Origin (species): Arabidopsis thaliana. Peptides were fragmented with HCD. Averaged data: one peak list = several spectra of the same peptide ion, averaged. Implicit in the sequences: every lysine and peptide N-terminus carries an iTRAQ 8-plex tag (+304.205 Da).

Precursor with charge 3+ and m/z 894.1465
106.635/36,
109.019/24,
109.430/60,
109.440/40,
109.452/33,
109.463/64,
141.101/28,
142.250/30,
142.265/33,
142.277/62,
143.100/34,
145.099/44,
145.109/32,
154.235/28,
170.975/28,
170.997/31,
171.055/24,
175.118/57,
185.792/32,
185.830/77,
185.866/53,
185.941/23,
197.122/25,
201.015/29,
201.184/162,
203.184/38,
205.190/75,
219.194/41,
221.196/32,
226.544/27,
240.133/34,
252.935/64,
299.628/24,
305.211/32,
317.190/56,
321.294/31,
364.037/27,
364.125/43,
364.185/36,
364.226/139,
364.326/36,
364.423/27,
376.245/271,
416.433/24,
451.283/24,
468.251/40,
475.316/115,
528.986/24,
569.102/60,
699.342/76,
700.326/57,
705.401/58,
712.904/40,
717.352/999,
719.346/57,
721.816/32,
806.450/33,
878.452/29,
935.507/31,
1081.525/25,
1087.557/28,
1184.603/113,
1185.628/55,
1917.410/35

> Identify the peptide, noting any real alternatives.
AVTETEEKPAALDPSSEAAR
Confidence: confident, 99%

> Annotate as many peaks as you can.
717.352 is y(7), 376.245 is b(1), 475.316 is b(2), 1184.603 is y(12), 699.342 is y(7)-18, 705.401 is b(4), 175.118 is y(1), 700.326 is y(7)-17, 317.190 is y(3), 240.133 is int PAA, 806.450 is b(5), 305.211 is intact tag, 935.507 is b(6), 1087.557 is y(11)

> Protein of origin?
Small ribosomal subunit protein cS22 (PSRP2, Q8VYM4), residues 57 to 76.

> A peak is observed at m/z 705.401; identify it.
The peak at m/z 705.401 is assigned to b(4), which represents the first 4 residues (AVTE), charge 1+.

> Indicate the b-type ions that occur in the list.
b1, b2, b4, b5 and b6.

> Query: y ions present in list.
y1, y3, y7, y11 and y12.